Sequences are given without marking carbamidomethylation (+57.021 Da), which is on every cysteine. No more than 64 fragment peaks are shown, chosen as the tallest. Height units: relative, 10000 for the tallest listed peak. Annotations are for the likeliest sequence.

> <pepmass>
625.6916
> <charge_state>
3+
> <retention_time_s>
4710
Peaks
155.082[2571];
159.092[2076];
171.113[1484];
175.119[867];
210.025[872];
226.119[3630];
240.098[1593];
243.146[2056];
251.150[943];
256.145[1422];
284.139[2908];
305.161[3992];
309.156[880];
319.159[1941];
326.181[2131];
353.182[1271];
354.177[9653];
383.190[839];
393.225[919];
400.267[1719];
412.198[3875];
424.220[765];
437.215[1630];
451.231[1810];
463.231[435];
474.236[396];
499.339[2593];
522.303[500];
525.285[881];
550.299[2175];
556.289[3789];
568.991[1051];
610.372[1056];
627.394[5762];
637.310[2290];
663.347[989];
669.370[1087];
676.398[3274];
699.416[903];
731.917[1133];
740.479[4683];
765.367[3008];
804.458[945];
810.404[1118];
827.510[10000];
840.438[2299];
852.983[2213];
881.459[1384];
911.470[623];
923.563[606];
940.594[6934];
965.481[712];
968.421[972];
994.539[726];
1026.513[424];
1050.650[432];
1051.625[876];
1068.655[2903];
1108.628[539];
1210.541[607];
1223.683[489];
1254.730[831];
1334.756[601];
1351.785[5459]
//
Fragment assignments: 400.267 y3 +RPK, 499.339 y4 +V, 627.394 y5 +Q, 740.479 y6 +L, 827.510 y7 +S, 940.594 y8 +L, 1068.655 y9 +Q, 1254.730 y10 +W, 1351.785 y11 +P, 676.398 y11++, 804.458 y14++ +GAQ, 852.983 y15++ +P, 568.991 y15+++, 171.113 b2 +AV, 610.372 y5-NH3, 923.563 y8-NH3, 1050.650 y9-H2O, 1051.625 y9-NH3, 1334.756 y11-NH3, 731.917 y12-NH3++, 155.082 int. PG, 226.119 int. QP, 256.145 int. PW-CO, 284.139 int. PW, 354.177 int. PGAQ, 412.198 int. QPW, 451.231 int. PGAQP, 525.285 int. PWQL, 637.310 int. PGAQPW, 159.092 imm. W
Ranked matches:
#1 AVPGAQPWQLSLQVRPK, almost certain
Modifications: none | Calculated mass: 1874.0527 Da | Precursor mass error: +0.2 ppm | Explained intensity: 66% | Cleavages seen: 11 of 16 | Measured neutral mass: 1874.053 Da | Order not fixed by the main ion series: A1-V2, G4-Q6, R15-K17

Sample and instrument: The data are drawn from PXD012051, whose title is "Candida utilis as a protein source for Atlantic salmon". Sample organism: Salmo salar. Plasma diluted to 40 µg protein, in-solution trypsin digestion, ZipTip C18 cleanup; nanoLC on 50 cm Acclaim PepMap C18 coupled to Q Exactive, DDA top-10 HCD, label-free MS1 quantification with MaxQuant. Sample details: material: blood plasma. Enzyme: trypsin. Instrument | Q Exactive.